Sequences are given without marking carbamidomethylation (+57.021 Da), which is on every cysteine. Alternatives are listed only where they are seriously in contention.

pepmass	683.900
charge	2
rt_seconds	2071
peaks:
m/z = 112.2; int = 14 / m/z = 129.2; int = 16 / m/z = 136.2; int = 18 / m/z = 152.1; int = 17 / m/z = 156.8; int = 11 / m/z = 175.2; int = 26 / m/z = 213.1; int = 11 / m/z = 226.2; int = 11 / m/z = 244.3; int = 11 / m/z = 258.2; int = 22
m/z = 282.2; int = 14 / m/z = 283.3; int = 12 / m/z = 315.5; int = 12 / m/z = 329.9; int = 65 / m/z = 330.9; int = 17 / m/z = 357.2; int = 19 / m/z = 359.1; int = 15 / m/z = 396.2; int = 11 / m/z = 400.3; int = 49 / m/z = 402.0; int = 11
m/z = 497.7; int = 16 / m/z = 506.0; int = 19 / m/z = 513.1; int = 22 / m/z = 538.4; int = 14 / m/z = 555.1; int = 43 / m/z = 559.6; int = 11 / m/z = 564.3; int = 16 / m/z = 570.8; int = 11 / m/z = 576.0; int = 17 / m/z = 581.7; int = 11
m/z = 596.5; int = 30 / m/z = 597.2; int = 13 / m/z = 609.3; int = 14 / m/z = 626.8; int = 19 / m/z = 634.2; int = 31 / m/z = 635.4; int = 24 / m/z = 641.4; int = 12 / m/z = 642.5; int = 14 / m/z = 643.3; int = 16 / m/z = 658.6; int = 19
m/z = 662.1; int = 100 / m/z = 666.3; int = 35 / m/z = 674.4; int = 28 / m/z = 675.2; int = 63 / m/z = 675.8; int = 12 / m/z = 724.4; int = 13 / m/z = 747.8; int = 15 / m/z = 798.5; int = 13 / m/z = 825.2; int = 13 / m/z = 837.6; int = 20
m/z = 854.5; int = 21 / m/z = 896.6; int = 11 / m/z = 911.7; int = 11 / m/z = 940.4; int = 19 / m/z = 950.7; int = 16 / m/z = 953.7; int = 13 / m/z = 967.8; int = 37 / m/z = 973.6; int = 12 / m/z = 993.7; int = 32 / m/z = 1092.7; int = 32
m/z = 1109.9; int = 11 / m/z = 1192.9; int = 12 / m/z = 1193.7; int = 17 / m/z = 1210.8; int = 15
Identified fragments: y1 +R 175.2; y4 +PGA 400.3; y8 854.5; y9 +V 953.7; y10^2 +G 506.0; y11 +V 1109.9; b3 +TGV 258.2; b4 +V 357.2; b6 +GV 513.1; b10 967.8; b13 +PGA 1192.9; y5-18 538.4; y7-17 724.4; y11-17 1092.7; b5-18 396.2; b10-17 950.7; precursor-18^2 675.2
Possible identities:
#1 TGVVGVLQGRPGAR: almost certain, 99%
Elemental formula: C58H103N21O17; Monoisotopic mass: 1365.7841 Da; Matched intensity: 30%; Bonds covered: 6 of 13; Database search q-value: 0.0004; Observed mass: 1365.785 Da; Stretches of unproven order: T1-V3, L7-R10, P11-A13

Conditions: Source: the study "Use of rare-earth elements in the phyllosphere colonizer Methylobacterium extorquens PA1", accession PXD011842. Species sampled: Methylorubrum extorquens PA1. Sample details: strain: PA1; material: bacterial cells. Protein digestion was performed with trypsin. Mass spectrometer Orbitrap Fusion, fragmentation HCD. MS2 resolution: low (0.5 m/z tolerance).